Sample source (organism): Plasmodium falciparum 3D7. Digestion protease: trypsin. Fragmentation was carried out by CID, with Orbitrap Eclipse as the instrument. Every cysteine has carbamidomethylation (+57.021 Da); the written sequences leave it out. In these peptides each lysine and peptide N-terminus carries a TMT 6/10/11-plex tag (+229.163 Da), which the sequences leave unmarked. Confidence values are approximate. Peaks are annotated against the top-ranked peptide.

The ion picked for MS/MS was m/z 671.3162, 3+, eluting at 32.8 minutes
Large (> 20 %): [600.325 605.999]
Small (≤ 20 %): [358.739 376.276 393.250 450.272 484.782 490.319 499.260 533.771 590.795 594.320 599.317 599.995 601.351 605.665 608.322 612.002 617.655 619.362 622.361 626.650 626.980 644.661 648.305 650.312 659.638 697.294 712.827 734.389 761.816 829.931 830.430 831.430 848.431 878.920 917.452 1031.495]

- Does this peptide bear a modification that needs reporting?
  Yes, record phosphorylation on S3 and phosphorylation on S5.

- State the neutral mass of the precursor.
  The expression (m/z − 1.00728) × 3 evaluates to 2010.927 Da.

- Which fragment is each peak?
  y1	376.276
y2	490.319
y3	619.362
y4	734.389
y5	848.431
b2++	358.739
b4++	499.260
b7++	697.294
b8++	761.816
y3-H2O	601.351
y6-H3PO4	917.452
y7-H3PO4	1031.495
b3-H3PO4++	393.250
b4-H3PO4++	450.272
b5-H3PO4++	533.771
b6-H3PO4++	590.795
b7-H3PO4++	648.305
b8-H3PO4++	712.827

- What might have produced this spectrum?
  KES(+79.97)NS(+79.97)NDENK (confidence 99%)

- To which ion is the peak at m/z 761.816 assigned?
  m/z 761.816, ion b8++, the first 8 residues (KESNSNDE), charge 2+.

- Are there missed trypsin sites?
  After K1; 1 in total.